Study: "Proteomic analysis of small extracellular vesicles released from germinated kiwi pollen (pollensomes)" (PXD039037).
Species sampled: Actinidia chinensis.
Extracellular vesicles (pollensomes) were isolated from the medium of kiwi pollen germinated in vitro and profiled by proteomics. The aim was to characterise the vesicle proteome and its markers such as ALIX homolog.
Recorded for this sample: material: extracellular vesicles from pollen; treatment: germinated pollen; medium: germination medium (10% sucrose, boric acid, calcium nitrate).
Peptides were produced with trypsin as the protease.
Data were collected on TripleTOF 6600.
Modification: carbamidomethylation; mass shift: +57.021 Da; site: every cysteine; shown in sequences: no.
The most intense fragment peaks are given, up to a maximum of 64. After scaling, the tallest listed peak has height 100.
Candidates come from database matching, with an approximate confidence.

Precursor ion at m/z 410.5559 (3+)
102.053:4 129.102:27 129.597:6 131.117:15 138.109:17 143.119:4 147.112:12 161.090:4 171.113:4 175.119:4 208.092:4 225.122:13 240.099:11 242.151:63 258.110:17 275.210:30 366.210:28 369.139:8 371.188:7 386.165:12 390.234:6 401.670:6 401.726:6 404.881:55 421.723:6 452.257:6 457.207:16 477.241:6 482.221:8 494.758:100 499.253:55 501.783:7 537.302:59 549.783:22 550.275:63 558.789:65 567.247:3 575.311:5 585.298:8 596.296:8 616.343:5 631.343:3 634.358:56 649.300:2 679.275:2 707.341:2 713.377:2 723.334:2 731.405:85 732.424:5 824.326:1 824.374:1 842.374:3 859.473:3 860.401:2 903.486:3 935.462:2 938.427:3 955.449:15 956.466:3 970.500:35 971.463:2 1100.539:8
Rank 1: LQEQPPFDKK
Confidence: firm, 99%
Alternative assignments: n/a
Modified residues: none
Calculated monoisotopic mass: 1228.6452 Da
Bond coverage: 9 of 9
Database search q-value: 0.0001
Measured neutral mass: 1228.646 Da
Peaks accounted for: 129.10: y_1-H2O | 138.11: y_2++ | 147.11: y_1 | 225.12: b_2-NH3 | 240.10: internal QE-H2O | 242.15: b_2 | 258.11: internal QE | 275.21: y_2 | 366.21: y_6++ | 371.19: b_3 | 386.17: internal QEQ | 390.23: y_3 | 404.88: p-NH3+++ | 421.72: y_7-NH3++ | 457.21: internal PPFD | 482.22: b_4-NH3 | 494.76: y_8++ | 499.25: b_4 | 537.30: y_4 | 549.78: y_9-H2O++ | 550.28: y_9-NH3++ | 558.79: y_9++ | 596.30: b_5 | 616.34: y_5-H2O | 634.36: y_5 | 731.41: y_6 | 859.47: y_7 | 938.43: b_8-NH3 | 955.45: b_8 | 970.50: y_8-H2O